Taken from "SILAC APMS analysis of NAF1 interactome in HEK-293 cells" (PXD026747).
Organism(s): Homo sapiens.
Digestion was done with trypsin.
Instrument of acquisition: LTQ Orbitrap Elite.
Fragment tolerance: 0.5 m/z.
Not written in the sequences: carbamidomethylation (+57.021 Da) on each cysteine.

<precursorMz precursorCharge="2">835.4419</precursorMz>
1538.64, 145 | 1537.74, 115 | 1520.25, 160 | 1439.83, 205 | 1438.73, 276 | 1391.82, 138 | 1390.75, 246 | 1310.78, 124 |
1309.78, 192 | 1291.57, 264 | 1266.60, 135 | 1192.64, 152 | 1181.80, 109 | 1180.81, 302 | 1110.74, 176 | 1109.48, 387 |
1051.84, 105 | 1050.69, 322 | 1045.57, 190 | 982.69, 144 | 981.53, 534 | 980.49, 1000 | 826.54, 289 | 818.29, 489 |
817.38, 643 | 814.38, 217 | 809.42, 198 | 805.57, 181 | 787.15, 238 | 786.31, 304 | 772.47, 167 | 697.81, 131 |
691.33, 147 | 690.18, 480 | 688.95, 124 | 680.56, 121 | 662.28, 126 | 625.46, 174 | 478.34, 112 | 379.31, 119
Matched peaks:
379.31,y3
478.34,y4
625.46,y5
662.28,a6
690.18,b6
691.33,b6 isotope
826.54,precursor-H2O++
980.49,y8
981.53,y8 isotope
1045.57,b9
1109.48,y9
1180.81,y10
1181.80,y10 isotope
1192.64,b10
1291.57,b11
1309.78,y11
1310.78,y11 isotope
1390.75,b12
1391.82,b12 isotope
1438.73,y12
1439.83,y12 isotope
1537.74,y13
Top candidate: K[+4.0251]VEEAEPEEFVVEK[+4.0251]
Chance of being right: 99%
Modified residues: a SILAC label on K1 and a SILAC label on K14
Molecular formula: C74H108[2H]8N16O27
Monoisotopic mass: 1668.8698 Da
Precursor error: -0.3 ppm
Share of listed intensity explained: 59%
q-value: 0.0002
Protein: Chromobox protein homolog 3 (CBX3, Q13185)
Taxon: Homo sapiens
Measured neutral mass: 1668.869 Da
Order not fixed by the main ion series: P7-E9, E13-K14